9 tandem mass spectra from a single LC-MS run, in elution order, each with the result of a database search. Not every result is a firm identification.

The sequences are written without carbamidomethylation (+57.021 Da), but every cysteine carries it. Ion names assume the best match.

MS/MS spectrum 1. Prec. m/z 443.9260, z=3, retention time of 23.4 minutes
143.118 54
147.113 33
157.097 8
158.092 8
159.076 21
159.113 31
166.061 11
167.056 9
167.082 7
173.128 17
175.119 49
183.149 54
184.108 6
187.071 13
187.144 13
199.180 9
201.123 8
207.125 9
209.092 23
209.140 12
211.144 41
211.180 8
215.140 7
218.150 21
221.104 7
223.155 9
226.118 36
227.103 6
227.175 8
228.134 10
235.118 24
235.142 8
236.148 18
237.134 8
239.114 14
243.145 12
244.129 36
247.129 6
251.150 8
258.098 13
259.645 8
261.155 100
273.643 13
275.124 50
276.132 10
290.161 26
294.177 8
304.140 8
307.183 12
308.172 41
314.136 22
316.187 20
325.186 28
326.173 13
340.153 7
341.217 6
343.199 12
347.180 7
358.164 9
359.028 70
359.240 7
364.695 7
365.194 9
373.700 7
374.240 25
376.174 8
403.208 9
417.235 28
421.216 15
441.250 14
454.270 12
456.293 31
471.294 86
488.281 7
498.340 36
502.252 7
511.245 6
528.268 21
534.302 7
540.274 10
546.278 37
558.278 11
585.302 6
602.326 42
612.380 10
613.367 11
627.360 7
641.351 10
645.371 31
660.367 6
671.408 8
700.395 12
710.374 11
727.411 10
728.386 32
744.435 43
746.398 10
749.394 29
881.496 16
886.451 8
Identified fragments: y_1 at 147.113, y_2 at 261.155, y_3 at 374.240, y_4 at 471.294, y_4^2 at 236.148, y_6 at 671.408, b_3 at 308.172, b_5 at 546.278, b_5^2 at 273.643, b_7 at 746.398, b_7^2 at 373.700, y_2-H2O at 243.145, y_2-NH3 at 244.129, y_4-NH3 at 454.270, b_3-H2O at 290.161, b_5-H2O at 528.268, b_6-H2O at 641.351, b_7-H2O at 728.386, b_7-H2O^2 at 364.695, a_2 at 143.118, internal PLN at 325.186, internal HHT-H2O at 358.164, internal HHT at 376.174
Peptide: GIHHTISIPLNK
Match confidence: 99%

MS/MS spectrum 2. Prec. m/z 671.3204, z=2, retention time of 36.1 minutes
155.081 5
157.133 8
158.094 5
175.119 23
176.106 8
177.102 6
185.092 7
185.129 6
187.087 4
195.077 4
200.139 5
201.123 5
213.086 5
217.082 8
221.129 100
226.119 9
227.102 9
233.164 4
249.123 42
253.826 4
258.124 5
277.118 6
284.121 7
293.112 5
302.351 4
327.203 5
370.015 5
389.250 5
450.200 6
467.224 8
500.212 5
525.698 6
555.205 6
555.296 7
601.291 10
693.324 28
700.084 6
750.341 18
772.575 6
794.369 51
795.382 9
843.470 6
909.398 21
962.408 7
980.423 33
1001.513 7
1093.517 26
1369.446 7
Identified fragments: y_1 at 175.119, y_3 at 467.224, y_5 at 693.324, y_6 at 794.369, y_7 at 909.398, y_8 at 980.423, y_9 at 1093.517, b_2 at 249.123, y_1-NH3 at 158.094, y_3-NH3 at 450.200, a_2 at 221.129, internal IA-CO at 157.133, internal IA at 185.129, internal DT at 217.082, internal PE at 227.102, internal EY at 293.112
Peptide: TFIADTPEYER
Match confidence: 99%

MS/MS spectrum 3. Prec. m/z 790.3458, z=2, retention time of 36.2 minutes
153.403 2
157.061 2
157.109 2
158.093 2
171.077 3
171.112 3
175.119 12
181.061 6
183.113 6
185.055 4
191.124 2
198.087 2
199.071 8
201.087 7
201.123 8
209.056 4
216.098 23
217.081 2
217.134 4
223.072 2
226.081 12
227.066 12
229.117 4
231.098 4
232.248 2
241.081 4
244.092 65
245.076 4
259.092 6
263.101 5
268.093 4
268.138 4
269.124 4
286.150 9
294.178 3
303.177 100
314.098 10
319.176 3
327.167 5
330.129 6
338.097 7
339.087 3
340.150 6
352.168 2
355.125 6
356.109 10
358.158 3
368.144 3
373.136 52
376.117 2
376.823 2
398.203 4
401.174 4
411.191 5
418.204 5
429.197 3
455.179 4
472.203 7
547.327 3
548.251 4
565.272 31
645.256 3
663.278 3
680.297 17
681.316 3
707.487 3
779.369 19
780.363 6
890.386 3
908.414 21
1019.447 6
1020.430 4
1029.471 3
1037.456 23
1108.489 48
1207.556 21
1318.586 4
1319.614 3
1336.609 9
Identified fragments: y_1 at 175.119, y_2 at 303.177, y_3 at 418.204, y_4 at 565.272, y_5 at 680.297, y_6 at 779.369, y_7 at 908.414, y_8 at 1037.456, y_9 at 1108.489, y_10 at 1207.556, y_11 at 1336.609, b_2 at 244.092, b_3 at 373.136, b_4 at 472.203, y_1-H2O at 157.109, y_1-NH3 at 158.093, y_2-NH3 at 286.150, y_3-NH3 at 401.174, y_4-NH3 at 548.251, y_5-NH3 at 663.278, y_8-H2O at 1019.447, y_8-NH3 at 1020.430, y_11-H2O at 1318.586, b_2-H2O at 226.081, b_2-NH3 at 227.066, b_3-H2O at 355.125, b_3-NH3 at 356.109, b_4-NH3 at 455.179, a_2 at 216.098, internal VA at 171.112, internal AE at 201.087, internal EV-CO at 201.123, internal EV at 229.117, internal EE-CO at 231.098, internal EE-H2O at 241.081, internal EE at 259.092, internal DF at 263.101, internal AEE at 330.129, internal EEV-H2O at 340.150, internal EEV at 358.158, internal EEVA at 429.197
Peptide: NEEVAEEVDFDQR
Match confidence: 99%

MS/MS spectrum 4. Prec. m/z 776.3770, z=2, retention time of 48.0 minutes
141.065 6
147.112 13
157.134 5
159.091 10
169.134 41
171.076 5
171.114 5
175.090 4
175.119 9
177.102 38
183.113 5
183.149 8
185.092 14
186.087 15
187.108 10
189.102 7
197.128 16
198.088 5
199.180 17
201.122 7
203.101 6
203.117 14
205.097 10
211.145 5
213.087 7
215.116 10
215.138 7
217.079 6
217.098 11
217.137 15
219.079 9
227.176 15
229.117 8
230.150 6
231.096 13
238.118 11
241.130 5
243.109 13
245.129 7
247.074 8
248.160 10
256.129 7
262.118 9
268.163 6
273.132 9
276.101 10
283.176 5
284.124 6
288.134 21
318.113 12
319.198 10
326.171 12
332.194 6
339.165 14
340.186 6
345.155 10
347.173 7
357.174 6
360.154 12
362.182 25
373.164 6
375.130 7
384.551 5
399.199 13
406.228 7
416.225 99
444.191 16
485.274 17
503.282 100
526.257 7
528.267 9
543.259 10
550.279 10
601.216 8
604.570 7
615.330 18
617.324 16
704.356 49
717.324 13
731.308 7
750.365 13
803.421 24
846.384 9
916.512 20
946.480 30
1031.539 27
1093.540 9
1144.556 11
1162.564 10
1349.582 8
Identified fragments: y_1 at 147.112, y_2 at 248.160, y_3 at 319.198, y_4 at 406.228, y_5 at 503.282, y_6 at 617.324, y_7 at 704.356, y_8 at 803.421, y_9 at 916.512, y_10 at 1031.539, y_11 at 1162.564, b_2 at 205.097, b_3 at 262.118, y_2-H2O at 230.150, y_5-H2O at 485.274, y_11-H2O at 1144.556, a_2 at 177.102, internal GGA at 186.087, internal PSA-H2O at 238.118, internal PSA at 256.129, internal AMD at 318.113, internal PSAT at 357.174, internal GAMD at 375.130
Peptide: GFGGAMDLVSNPSATK
Match confidence: 99%

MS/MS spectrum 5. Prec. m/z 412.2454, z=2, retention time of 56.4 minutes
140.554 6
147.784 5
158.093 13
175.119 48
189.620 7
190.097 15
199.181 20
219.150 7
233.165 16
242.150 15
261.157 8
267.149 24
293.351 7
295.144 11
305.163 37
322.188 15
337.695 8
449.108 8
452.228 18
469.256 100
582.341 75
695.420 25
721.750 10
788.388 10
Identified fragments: y_1 at 175.119, y_2 at 322.188, y_3 at 469.256, y_4 at 582.341, y_5 at 695.420, b_3 at 242.150, y_1-NH3 at 158.093, y_2-NH3 at 305.163, y_3-NH3 at 452.228, internal FF-CO at 267.149, internal FF at 295.144
Peptide: GALIFFR
Match confidence: 99%

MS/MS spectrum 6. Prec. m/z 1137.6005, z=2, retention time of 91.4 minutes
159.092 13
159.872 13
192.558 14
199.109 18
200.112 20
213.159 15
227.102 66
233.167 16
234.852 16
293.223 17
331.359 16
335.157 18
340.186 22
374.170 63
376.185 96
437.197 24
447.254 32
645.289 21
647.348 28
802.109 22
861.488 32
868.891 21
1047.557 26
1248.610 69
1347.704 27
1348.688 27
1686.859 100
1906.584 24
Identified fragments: y_6 at 647.348, y_8 at 861.488, y_10 at 1047.557, y_13 at 1248.610, y_14 at 1347.704, y_17 at 1686.859, b_3 at 376.185, a_2 at 233.167, internal PE-CO at 199.109, internal VI at 213.159, internal PE at 227.102, internal IPE at 340.186
Peptide: IFDVIPELVGGSADLTGSNLTR
Match confidence: 90%

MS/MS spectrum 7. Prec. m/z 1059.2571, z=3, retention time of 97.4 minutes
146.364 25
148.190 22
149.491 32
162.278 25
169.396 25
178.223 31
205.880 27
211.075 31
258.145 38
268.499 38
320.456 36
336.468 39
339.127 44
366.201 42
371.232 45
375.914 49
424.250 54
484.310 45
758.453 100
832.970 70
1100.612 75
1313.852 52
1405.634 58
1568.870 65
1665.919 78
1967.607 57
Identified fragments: y_7 at 758.453, y_10 at 1100.612, y_16^2 at 832.970, b_3 at 258.145, b_4 at 371.232, b_5 at 484.310
Peptide: GTVIIVATEGQTIDIPPGSILENVVVQGSLR
Match confidence: 60%

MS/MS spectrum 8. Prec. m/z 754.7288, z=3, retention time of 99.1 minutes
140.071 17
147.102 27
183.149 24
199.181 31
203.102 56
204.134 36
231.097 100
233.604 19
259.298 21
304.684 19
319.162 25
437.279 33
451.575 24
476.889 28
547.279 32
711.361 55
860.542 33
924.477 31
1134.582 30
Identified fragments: y_2 at 204.134, y_3 at 319.162, y_5 at 547.279, b_2 at 231.097, a_2 at 203.102
Peptide: TELLETLSDIKDMLIEVDGK
Match confidence: 60%

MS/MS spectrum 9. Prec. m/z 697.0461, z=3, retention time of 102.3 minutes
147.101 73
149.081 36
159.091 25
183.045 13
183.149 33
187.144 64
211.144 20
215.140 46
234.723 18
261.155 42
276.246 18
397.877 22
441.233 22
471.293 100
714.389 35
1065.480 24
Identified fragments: y_2 at 261.155, y_4 at 471.293, y_6 at 714.389, b_2 at 215.140, a_2 at 187.144, internal PI-CO at 183.149, internal PI at 211.144, internal TPIE at 441.233, immonium W at 159.091
Peptide: TLTPIETLYETIGWPLNK
Match confidence: 60%

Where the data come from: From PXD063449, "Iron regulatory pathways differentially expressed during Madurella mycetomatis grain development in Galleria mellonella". Sampled organism(s): Madurella mycetomatis. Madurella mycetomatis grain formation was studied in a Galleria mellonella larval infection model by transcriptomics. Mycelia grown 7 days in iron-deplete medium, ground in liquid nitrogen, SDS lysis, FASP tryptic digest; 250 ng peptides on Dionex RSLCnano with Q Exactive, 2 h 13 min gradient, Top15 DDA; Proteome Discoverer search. Conditions of this sample: strain: MM55; material: mycelia; treatment: iron limitation; time: 7 days; medium: iron-deplete yeast nitrogen base with glucose and glutamine, pH 6.5; extract: SDS lysate, FASP tryptic digest. The sample was digested using trypsin. The peptide ions were fragmented by HCD; the mass spectrometer was Q Exactive.